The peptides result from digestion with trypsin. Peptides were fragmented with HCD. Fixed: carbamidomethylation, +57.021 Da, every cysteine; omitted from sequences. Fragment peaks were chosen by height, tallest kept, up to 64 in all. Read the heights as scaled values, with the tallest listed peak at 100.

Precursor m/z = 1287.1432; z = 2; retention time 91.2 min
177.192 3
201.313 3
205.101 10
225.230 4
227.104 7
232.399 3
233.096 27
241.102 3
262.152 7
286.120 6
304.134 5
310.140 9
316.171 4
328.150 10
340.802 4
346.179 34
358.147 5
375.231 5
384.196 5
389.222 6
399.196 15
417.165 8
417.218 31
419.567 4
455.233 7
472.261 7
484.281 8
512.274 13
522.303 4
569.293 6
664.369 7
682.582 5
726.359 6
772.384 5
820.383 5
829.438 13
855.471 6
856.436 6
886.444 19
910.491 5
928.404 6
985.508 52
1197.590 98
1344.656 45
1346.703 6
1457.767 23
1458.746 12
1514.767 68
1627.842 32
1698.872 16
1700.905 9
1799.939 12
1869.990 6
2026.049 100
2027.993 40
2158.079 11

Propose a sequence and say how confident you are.
TMLAMPETALGLFPDVGGSYFLSR
Conf.: 0.99
Not ruled out: none close

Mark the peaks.
y2 (262.152), y3 (375.231), y4 (522.303), y8 (886.444), y9 (985.508), y11 (1197.590), y12 (1344.656), y14 (1514.767), y15 (1627.842), y16 (1698.872), y17 (1799.939), y19 (2026.049), b2 (233.096), b3 (346.179), b4 (417.218), a2 (205.101), a4 (389.222), internal-PE (227.104), internal-PET-H2O (310.140), internal-MLA (316.171), internal-PET (328.150), internal-PETAL (512.274), internal-PETALG (569.293)

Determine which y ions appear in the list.
y2, y3, y4, y8, y9, y11, y12, y14, y15, y16, y17 and y19.

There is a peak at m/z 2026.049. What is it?
m/z 2026.049 = y19; the last 19 residues (PETALGLFPDVGGSYFLSR), charge 1+.

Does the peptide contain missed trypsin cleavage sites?
Missed cleavages: none.